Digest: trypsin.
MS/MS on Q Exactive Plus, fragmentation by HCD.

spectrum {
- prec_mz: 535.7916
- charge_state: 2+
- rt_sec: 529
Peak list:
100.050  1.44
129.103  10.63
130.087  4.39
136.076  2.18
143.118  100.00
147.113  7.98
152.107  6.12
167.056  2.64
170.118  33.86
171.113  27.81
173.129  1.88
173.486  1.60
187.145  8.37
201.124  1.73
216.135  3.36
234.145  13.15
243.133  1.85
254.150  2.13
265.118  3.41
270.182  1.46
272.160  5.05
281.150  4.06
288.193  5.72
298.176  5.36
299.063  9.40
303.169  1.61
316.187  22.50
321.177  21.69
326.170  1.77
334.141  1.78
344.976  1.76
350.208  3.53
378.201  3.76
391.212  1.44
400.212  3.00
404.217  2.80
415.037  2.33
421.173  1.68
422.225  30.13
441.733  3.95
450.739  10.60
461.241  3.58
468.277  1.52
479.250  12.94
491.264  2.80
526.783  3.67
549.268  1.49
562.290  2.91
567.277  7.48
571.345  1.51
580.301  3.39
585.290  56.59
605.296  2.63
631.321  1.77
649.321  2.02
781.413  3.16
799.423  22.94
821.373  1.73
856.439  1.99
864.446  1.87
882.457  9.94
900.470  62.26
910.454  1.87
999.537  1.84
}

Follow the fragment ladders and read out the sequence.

The uncharged mass of the precursor at m/z 535.7916 (2+) is 1069.569 Da.

y ions read from the C-terminal end; the starting point is water plus a proton (19.018):
y1 147.113: +128.095 = K
y2 234.145: +87.032 = S
y3 321.177: +87.032 = S
y4 422.225: +101.048 = T
y5 585.290: +163.065 = Y
y? 799.423: +214.133 = perhaps L/I + T (order unknown)
y? 900.470: +101.047 = T
y? 999.537: +99.067 = V
Whole peptide (MH+) minus the last y ion: 71.04 = A

The b ions, taken from the N-terminus, build up from a proton (1.007):
b2 171.113: +170.106 = perhaps A + V, or G + L/I (order unknown)
b3 272.160: +101.047 = T

So far the sequence reads AVT{214.133}YTSSK, with masses in place of the unread parts.

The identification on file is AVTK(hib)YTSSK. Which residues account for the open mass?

214.133: K(hib), 214.132 by calculation
The whole peptide comes to 1069.566 Da, against 1069.569 measured.

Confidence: strong
Annotation:
m/z 147.113: y1
m/z 234.145: y2
m/z 321.177: y3
m/z 422.225: y4
m/z 585.290: y5
m/z 799.423: y6
m/z 400.212: y6^2
m/z 900.470: y7
m/z 450.739: y7^2
m/z 999.537: y8
m/z 171.113: b2
m/z 272.160: b3
m/z 129.103: y1-18
m/z 130.087: y1-17
m/z 216.135: y2-18
m/z 303.169: y3-18
m/z 404.217: y4-18
m/z 567.277: y5-18
m/z 781.413: y6-18
m/z 391.212: y6-18^2
m/z 882.457: y7-18
m/z 441.733: y7-18^2
m/z 491.264: y8-18^2
m/z 254.150: b3-18
m/z 468.277: b4-18
m/z 143.118: a2
m/z 526.783: p-18^2
m/z 173.129: VT-28 internal
m/z 201.124: VT internal
m/z 265.118: YT internal
m/z 288.193: TK(hib)-28 internal
m/z 298.176: TK(hib)-18 internal
m/z 316.187: TK(hib) internal
m/z 350.208: K(hib)Y-28 internal
m/z 378.201: K(hib)Y internal
m/z 461.241: TK(hib)Y-18 internal
m/z 479.250: TK(hib)Y internal
m/z 580.301: TK(hib)YT internal
m/z 136.076: Y immonium